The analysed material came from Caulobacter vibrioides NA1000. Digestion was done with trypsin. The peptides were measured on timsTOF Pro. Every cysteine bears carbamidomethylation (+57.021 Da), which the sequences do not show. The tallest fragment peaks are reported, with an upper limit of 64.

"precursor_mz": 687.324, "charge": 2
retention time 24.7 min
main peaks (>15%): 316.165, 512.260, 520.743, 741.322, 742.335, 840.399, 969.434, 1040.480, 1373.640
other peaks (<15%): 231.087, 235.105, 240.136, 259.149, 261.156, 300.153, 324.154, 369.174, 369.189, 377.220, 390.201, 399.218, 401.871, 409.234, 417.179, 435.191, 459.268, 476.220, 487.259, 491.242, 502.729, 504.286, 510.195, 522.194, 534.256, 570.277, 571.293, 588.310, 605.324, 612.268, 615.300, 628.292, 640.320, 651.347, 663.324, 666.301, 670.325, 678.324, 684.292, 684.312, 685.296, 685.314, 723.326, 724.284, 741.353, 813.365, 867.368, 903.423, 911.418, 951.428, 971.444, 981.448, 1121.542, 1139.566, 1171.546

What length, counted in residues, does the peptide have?
13 amino acid residues.

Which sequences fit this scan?
FSVAEVGGDHAER - 99%

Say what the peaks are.
512.260 y4; 684.312 y6; 741.322 y7; 840.399 y8; 969.434 y9; 1040.480 y10; 520.743 y10 2+; 1139.566 y11; 570.277 y11 2+; 235.105 b2; 534.256 b5; 666.301 y6-H2O; 723.326 y7-H2O; 951.428 y9-H2O; 476.220 y9-H2O 2+; 1121.542 y11-H2O; 316.165 b3-H2O; 981.448 b10-H2O; 678.324 parent-H2O 2+; 1373.640 parent

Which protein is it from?
Alpha-glucosidase (CCNA_02368, A0A0H3CAH1), residues 280 to 292.